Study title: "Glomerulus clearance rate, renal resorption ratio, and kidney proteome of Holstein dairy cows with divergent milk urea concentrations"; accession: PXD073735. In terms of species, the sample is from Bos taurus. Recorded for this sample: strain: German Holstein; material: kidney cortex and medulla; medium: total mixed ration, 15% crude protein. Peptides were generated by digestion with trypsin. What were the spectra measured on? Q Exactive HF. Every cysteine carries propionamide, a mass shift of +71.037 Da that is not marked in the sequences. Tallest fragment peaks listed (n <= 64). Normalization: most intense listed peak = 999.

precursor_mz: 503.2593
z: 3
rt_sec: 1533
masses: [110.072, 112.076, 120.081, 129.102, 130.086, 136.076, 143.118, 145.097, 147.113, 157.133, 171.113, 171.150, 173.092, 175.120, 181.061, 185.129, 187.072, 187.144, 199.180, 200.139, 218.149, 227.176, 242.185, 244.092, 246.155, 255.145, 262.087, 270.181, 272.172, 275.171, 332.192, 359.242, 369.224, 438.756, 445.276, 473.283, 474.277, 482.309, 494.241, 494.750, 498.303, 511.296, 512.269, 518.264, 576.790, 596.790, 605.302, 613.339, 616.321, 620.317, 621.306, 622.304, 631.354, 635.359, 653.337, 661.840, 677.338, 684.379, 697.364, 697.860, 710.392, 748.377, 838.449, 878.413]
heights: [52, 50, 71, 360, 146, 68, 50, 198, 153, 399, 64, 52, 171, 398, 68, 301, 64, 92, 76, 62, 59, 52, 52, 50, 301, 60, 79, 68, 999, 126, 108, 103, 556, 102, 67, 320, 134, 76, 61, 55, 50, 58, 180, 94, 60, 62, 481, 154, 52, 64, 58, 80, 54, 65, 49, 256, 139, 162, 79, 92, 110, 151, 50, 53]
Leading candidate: LKEM[+15.9949]IEAGM[+15.9949]NIAR
Conf.: 99%
Not ruled out: nothing close
Elemental formula: C62H110N18O21S2; Theoretical neutral mass: 1506.7534 Da; Mass error: +1.7 ppm; Share of listed intensity explained: 22%; Protein: Pyruvate kinase (PKLR, A0AAA9SCU3); Species: Bos taurus
Marked peaks: 175.120 -> y1, 246.155 -> y2, 359.242 -> y3, 473.283 -> y4, 620.317 -> y5, 677.338 -> y6, 748.377 -> y7, 242.185 -> b2, 518.264 -> b4, 631.354 -> b5, 684.379 -> y7-CH4SO, 613.339 -> b5-H2O
Another precursor seems to contribute: LAIGEGQQHQLGGAK, 3+, precursor 502.94. Ions: 147.113 -> y1, 185.129 -> b2, 218.149 -> y2, 275.171 -> y3, 332.192 -> y4, 445.276 -> y5, 710.392 -> y7, 838.449 -> y8